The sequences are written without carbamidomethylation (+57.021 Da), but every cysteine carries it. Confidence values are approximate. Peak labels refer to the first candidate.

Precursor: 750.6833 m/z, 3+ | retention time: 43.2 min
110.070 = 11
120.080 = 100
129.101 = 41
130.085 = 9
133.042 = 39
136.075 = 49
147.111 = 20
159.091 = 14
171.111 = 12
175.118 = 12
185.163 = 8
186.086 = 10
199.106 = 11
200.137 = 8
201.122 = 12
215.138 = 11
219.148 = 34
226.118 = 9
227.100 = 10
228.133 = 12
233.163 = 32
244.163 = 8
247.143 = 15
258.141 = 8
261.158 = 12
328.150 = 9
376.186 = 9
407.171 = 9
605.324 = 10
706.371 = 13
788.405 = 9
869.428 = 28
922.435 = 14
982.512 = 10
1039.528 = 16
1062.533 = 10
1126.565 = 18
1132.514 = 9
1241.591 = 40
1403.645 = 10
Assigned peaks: 147.111: y1 +K; 1132.514: y9; 1403.645: y12 +GDV; 922.435: y16 2+; 247.143: b2 +FV; 407.171: b3 +C; 129.101: y1-H2O; 130.085: y1-NH3; 258.141: y2-NH3; 219.148: a2; 328.150: internal-PTE; 110.070: Imm-H; 120.080: Imm-F; 133.042: Imm-C(cam); 136.075: Imm-Y
Interpretation: FVCPTELGDVADHYEELQK
How sure: 0.90
Mods: only the fixed ones
Monoisotopic mass: 2249.0310 Da
Precursor error: -1.3 ppm
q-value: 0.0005
Termini: one end was not made by the enzyme

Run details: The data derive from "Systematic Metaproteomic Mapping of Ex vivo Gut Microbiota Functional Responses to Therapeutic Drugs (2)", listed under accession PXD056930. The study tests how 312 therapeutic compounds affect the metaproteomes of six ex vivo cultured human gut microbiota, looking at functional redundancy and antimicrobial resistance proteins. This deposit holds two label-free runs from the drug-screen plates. Sample details: organism: human gut metagenome; material: feces (ex vivo cultured gut microbiota). Protein cleavage by trypsin. Instrument used: Orbitrap Exploris 480. Fragmentation used: HCD.